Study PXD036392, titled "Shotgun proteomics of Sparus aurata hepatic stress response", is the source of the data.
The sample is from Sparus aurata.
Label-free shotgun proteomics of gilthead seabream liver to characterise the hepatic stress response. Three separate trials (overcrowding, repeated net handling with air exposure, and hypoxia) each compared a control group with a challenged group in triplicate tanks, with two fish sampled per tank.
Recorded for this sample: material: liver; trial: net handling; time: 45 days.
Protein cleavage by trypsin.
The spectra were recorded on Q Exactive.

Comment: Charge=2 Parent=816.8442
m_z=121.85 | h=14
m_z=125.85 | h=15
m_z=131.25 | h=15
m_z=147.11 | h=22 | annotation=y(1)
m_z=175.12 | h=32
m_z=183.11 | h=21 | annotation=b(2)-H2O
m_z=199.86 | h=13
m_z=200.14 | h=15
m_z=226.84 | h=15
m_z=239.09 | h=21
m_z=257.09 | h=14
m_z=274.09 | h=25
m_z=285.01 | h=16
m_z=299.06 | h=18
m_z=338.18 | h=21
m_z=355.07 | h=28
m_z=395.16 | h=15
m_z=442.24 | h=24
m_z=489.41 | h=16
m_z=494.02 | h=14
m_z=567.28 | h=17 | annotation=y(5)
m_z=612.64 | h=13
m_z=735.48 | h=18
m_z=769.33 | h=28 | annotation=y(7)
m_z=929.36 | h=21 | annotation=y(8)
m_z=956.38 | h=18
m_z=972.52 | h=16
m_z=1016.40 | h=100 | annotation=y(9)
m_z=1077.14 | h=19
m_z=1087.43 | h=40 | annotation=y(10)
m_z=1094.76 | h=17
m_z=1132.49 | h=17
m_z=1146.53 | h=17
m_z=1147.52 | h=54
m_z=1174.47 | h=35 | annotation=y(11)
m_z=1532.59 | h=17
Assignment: LSGSNSASC[+57.0215]SDDGTFK, probability 90%
Mods: carbamidomethylation on C9; Molecular formula: C64H101N19O29S; Theoretical neutral mass: 1631.6733 Da; Share of listed intensity explained: 35%; Cleavages seen: 7 of 15; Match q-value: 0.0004; Stretches of unproven order: L1-N5, S10-D11, D12-F15